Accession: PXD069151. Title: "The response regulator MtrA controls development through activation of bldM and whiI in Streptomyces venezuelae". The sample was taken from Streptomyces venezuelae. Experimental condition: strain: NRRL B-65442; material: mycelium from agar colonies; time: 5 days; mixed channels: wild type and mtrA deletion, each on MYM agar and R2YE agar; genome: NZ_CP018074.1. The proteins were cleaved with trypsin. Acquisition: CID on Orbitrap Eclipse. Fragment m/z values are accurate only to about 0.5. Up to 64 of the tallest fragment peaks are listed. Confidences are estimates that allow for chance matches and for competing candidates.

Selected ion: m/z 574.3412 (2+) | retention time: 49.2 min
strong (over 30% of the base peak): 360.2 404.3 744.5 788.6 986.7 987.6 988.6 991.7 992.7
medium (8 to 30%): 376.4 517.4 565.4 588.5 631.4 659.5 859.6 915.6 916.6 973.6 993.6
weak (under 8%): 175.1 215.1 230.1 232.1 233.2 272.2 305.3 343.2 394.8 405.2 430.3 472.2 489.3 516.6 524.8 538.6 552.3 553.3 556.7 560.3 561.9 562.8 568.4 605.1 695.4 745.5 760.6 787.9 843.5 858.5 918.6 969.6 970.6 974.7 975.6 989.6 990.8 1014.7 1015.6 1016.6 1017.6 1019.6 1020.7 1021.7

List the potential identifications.
(tmtpro)-VLAAEAGGR
Reliability: very strong

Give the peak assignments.
y1 = 175.1; y2 = 232.1; y3-NH3 = 272.2; y4-NH3 = 343.2; y4 = 360.2; a1 = 376.4; b1 = 404.3; b1 isotope = 405.2; y5 = 489.3; b2 = 517.4; y6 = 560.3; precursor-H2O++ = 565.4; b3 = 588.5; y7 = 631.4; b4 = 659.5; y8 = 744.5; y8 isotope = 745.5; a5 = 760.6; b5 = 788.6; b6 = 859.6; b7 = 916.6; b8 = 973.6; b8 isotope = 974.7

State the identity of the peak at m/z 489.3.
The signal at m/z 489.3 corresponds to y5, namely the last 5 residues (EAGGR), charge 1+.